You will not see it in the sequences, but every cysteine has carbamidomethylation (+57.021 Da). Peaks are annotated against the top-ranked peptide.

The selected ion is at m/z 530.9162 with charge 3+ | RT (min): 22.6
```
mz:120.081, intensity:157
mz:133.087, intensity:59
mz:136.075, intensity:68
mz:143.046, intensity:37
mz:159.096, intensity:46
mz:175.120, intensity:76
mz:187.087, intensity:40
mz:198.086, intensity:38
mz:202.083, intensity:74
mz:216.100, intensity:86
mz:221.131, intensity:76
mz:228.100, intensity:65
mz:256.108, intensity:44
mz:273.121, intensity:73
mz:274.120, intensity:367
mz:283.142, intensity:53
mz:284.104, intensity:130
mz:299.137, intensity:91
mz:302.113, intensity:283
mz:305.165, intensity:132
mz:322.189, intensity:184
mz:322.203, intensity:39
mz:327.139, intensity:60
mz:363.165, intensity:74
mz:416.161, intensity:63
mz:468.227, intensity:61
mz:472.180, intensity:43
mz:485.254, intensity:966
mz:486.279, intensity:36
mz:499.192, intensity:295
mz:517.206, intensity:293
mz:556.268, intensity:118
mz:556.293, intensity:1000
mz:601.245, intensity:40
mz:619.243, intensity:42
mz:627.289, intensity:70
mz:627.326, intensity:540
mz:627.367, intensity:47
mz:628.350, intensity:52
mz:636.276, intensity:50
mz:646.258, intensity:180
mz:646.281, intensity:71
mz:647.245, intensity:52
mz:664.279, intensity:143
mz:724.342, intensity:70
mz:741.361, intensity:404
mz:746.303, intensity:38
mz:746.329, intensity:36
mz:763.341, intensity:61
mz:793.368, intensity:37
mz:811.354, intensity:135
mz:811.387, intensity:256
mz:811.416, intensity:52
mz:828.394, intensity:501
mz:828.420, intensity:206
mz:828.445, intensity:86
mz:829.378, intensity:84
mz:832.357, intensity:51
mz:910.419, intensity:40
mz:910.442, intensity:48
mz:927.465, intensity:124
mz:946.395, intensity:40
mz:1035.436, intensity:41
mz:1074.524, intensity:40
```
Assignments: 175.120 -> y1 +R; 322.189 -> y2 +F; 485.254 -> y3 +Y; 556.293 -> y4 +A; 627.326 -> y5 +A; 741.361 -> y6 +N; 828.394 -> y7 +S; 927.465 -> y8 +V; 1074.524 -> y9 +F; 302.113 -> b2 +DW; 416.161 -> b3 +N; 517.206 -> b4 +T; 664.279 -> b5 +F; 763.341 -> b6 +V; 1035.436 -> b9 +SNA; 305.165 -> y2-17; 468.227 -> y3-17; 724.342 -> y6-17; 811.387 -> y7-17; 910.442 -> y8-17; 284.104 -> b2-18; 499.192 -> b4-18; 646.258 -> b5-18; 647.245 -> b5-17; 746.303 -> b6-17; 832.357 -> b7-18; 946.395 -> b8-18; 274.120 -> a2; 636.276 -> a5; 198.086 -> NT-18 internal; 202.083 -> SN internal; 216.100 -> NT internal; 273.121 -> SNA internal; 363.165 -> NTF internal; 120.081 -> immonium F; 136.075 -> immonium Y
Call: DWNTFVSNAAYFR (prob. 0.99)
PTMs: none; Calculated monoisotopic mass: 1589.7263 Da; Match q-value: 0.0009

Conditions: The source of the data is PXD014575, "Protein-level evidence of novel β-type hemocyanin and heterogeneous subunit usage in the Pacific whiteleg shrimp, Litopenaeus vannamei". Origin (species): Penaeus vannamei. Experimental condition: material: hemolymph. Digestion was done with trypsin. Run on TripleTOF 5600.